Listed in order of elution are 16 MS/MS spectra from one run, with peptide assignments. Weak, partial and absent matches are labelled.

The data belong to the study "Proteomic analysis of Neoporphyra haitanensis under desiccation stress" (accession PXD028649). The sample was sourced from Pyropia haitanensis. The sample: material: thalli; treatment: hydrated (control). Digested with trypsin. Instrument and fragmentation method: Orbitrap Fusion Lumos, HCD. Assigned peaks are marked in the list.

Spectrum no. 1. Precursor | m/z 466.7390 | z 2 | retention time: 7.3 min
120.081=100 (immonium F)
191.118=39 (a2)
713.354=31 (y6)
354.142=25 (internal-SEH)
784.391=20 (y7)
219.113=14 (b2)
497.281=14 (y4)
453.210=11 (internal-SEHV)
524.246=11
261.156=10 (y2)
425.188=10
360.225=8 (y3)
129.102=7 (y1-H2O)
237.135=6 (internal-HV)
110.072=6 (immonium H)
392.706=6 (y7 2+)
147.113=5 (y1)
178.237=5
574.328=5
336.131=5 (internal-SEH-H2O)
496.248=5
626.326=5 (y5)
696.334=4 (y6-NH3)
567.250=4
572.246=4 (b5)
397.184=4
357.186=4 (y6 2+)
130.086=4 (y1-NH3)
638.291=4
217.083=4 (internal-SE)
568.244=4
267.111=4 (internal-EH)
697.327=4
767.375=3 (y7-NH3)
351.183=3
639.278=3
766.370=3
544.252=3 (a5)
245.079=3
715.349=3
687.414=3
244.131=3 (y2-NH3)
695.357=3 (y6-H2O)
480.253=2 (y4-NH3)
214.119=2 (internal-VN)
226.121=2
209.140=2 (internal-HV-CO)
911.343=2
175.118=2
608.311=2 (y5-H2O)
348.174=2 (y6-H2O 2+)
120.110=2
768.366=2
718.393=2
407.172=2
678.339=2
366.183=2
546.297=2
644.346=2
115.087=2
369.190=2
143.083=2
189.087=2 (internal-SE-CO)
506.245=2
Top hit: FASEHVNK with an M+1 precursor - secure, 99%
Source protein: Uncharacterized protein (I4F81_006100, A0ACC3C0A0); Order not shown by the fragments: none

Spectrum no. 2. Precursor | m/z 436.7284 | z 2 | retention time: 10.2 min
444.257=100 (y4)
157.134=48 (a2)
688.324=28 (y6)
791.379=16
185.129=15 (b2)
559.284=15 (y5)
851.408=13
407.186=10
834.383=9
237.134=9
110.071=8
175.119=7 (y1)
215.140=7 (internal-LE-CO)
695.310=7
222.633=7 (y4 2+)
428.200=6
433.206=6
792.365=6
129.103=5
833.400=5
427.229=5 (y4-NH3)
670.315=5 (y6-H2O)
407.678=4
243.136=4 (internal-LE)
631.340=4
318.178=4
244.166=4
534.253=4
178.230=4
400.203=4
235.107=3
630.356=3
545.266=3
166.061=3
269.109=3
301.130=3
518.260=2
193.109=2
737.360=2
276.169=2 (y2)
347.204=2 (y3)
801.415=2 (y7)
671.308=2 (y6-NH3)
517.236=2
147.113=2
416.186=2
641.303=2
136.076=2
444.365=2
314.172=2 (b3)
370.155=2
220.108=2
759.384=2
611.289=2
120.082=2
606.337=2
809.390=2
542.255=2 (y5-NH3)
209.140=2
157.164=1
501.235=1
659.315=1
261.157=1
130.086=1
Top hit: ALEDPATR - secure, 99%
Source protein: Uncharacterized protein (I4F81_012434, A0ACC3CIG6); Specificity: one end was not made by the enzyme; Order not shown by the fragments: none

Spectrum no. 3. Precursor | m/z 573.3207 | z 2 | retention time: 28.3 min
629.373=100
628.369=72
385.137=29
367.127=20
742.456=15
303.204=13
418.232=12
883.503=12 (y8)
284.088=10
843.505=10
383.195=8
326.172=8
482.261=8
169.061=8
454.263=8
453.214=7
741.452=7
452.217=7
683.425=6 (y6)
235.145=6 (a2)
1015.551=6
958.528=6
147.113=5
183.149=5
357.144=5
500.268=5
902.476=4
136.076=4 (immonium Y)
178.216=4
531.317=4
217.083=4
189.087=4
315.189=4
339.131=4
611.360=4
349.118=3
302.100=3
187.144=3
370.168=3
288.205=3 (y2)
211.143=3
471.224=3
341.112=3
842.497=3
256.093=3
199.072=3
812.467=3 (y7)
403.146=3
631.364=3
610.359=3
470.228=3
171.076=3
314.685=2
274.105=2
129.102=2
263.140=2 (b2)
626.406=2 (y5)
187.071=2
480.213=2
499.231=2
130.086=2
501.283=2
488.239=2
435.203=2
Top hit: YVAEGPQILR - favoured, 75%

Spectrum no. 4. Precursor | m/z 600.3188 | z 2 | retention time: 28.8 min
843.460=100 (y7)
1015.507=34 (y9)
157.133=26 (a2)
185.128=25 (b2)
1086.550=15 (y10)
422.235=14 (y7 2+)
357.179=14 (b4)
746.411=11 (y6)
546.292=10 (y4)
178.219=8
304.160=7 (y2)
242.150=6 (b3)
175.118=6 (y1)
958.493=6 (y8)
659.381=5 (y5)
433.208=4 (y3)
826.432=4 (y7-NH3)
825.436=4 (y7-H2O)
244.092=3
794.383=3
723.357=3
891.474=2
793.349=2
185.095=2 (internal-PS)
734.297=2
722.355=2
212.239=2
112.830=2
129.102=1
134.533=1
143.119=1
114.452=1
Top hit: LAGDPSILEER - secure, 99%
Specificity: one end was not made by the enzyme; Order not shown by the fragments: none

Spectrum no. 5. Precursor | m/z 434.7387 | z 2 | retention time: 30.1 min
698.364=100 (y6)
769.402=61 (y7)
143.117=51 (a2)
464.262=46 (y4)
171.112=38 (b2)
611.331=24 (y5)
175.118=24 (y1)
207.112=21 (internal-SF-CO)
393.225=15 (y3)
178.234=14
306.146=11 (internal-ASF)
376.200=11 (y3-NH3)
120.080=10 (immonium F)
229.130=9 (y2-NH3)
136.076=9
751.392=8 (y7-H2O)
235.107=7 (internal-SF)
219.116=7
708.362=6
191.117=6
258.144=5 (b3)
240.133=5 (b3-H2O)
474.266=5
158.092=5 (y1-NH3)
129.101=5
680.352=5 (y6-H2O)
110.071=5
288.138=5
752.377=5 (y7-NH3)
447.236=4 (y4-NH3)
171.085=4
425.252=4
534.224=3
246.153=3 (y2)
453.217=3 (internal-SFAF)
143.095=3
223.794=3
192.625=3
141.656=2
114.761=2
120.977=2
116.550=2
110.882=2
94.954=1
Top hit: VASFAFAR - secure, 99%
Specificity: one end was not made by the enzyme; Order not shown by the fragments: none

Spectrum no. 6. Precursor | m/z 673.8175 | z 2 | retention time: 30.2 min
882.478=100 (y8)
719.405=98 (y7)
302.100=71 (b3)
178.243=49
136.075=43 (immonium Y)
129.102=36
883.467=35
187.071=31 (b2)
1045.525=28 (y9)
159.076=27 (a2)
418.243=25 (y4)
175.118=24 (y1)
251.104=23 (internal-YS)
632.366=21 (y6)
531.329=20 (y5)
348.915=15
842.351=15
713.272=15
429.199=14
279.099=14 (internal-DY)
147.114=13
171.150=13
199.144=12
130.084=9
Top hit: DADYYSTLGVSR - secure, 99%
Source protein: Uncharacterized protein (I4F81_002449, A0ACC3BQ39); Specificity: one end was not made by the enzyme; Order not shown by the fragments: D1-A2, G9-S11

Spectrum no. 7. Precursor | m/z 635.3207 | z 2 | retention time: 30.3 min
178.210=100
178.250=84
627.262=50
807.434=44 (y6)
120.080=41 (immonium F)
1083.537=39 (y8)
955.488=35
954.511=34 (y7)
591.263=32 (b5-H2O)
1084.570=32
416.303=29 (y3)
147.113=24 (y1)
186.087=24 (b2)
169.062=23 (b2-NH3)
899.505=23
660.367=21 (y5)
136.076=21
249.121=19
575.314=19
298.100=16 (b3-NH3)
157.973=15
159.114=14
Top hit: GQEFFEDLRK with an M+1 precursor - secure, 99%
Source protein: Uncharacterized protein (I4F81_002912, A0ACC3BRV4); Order not shown by the fragments: G1-Q2, E6-D7, L8-R9

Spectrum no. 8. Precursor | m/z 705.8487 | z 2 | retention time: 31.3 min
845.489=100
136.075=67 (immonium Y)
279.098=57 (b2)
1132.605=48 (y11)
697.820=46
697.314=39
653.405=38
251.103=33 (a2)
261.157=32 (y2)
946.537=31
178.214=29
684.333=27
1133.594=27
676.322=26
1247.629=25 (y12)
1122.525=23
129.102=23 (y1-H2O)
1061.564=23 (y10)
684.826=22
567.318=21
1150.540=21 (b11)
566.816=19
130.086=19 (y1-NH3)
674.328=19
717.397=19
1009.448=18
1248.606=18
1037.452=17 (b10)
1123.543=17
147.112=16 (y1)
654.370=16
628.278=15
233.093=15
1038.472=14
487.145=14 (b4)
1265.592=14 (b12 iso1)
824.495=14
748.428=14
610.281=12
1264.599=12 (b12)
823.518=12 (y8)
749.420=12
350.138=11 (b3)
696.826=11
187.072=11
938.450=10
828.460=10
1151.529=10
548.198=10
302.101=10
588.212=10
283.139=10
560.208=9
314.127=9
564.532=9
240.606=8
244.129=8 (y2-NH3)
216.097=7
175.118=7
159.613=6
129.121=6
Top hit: YDADTPPALALNK with a sodium ion in place of a proton (+21.982 Da) (unlocalised) - probable, 90%

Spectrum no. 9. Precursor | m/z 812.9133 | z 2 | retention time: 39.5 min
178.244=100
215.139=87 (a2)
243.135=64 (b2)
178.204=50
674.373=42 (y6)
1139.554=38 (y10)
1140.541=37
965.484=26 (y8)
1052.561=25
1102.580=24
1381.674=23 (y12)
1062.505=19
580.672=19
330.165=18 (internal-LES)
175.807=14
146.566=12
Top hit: EILESSYQIEGDLK with an M+1 precursor - probable, 85%
Source protein: Small ribosomal subunit protein uS13c (rps13, M9PQY9); Order not shown by the fragments: E1-I2, L3-E4, Y7-Q8, I9-K14

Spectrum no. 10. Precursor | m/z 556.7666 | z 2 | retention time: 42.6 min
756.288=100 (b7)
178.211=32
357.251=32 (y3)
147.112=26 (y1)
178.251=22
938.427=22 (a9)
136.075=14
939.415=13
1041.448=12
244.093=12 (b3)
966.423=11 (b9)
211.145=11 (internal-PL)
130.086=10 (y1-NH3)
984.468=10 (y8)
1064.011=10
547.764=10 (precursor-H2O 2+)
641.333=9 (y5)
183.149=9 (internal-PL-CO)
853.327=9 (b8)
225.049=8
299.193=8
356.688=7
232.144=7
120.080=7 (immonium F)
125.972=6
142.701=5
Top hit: AGDLDFDPLK and a sodium ion in place of a proton (+21.982 Da), position not fixed by the fragments - probable, 90%
Source protein: Uncharacterized protein (I4F81_008238, A0ACC3C6D4)

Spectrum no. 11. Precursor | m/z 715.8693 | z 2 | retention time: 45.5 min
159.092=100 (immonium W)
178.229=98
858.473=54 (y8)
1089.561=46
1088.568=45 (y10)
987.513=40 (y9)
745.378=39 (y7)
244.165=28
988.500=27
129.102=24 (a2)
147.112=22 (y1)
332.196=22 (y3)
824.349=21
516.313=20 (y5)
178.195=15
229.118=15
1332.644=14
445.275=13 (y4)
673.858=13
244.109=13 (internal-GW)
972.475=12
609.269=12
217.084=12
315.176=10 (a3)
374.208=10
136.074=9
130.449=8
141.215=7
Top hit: VGWTELNN(deam)ALNAK - favoured, 65% or VGWTELN(deam)NALNAK - outside chance, 35%
The peaks do not settle the modification site.

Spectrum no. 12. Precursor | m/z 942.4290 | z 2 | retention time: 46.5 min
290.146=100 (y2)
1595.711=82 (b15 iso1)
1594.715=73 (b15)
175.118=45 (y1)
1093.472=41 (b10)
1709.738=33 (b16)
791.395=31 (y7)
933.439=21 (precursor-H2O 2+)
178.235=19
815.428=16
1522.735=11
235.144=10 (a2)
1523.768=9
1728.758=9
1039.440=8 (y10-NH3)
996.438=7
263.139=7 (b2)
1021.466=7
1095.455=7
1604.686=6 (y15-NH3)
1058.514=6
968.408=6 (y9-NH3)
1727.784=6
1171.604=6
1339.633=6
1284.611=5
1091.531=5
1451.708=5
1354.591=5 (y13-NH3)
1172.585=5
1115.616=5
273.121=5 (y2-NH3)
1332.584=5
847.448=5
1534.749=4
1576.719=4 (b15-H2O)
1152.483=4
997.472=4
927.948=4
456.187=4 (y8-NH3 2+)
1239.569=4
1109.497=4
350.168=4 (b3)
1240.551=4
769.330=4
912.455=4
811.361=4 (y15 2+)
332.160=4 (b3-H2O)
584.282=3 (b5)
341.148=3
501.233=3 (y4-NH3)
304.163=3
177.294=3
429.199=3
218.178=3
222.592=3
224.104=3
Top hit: YVSYAMIAGDSSVLDDR with a sodium ion in place of a proton (+21.982 Da); the site is not settled - outside chance, 30%

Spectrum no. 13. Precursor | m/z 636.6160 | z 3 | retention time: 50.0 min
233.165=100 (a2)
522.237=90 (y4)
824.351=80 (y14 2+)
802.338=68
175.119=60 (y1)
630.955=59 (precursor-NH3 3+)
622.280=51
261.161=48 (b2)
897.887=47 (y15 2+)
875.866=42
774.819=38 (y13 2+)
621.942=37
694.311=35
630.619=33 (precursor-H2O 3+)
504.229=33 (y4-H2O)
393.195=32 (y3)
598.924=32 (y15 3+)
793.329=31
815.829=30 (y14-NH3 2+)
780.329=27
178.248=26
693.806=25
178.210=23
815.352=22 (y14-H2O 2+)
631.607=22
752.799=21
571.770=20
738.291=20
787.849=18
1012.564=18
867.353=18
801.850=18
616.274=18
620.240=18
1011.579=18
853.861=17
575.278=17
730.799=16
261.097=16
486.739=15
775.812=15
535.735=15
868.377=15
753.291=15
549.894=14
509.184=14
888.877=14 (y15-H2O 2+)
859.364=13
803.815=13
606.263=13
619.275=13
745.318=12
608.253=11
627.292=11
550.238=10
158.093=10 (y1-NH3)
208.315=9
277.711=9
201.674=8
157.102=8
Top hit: LFVGNLSWNTTDESMR, carrying a calcium ion in place of two protons (+37.947 Da) at an undetermined site - uncertain, 40%

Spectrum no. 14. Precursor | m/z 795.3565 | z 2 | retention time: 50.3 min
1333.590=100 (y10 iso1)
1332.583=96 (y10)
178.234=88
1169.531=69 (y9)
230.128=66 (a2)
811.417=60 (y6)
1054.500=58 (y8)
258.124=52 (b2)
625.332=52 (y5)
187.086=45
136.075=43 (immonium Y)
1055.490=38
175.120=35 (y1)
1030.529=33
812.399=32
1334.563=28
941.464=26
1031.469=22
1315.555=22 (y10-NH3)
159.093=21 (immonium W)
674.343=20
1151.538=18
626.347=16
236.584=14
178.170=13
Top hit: AWYDNEWSYSLR - secure, 99%
Source protein: Uncharacterized protein (I4F81_009581, A0ACC3CAQ7); Specificity: one end was not made by the enzyme; Order not shown by the fragments: A1-W2, N5-E6, S8-L11

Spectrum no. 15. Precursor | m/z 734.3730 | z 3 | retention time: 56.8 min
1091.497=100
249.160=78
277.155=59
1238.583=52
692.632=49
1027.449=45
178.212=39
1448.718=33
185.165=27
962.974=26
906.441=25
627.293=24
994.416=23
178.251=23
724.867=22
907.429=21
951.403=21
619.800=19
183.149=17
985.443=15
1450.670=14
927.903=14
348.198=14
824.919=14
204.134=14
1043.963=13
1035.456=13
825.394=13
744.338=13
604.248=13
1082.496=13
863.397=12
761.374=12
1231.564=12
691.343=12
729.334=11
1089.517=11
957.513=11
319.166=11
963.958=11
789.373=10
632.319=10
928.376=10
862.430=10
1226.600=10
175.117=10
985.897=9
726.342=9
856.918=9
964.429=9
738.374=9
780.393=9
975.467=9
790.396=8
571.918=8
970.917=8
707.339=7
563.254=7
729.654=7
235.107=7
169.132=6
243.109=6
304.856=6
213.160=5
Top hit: no reliable match

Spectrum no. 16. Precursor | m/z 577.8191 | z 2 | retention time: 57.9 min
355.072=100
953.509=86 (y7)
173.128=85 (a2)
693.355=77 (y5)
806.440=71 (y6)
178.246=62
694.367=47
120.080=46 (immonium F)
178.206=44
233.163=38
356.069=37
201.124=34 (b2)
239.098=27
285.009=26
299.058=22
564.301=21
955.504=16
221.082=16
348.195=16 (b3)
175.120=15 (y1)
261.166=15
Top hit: SLFIEFLER with an M+1 precursor - secure, 99%
Order not shown by the fragments: S1-L2, E5-E8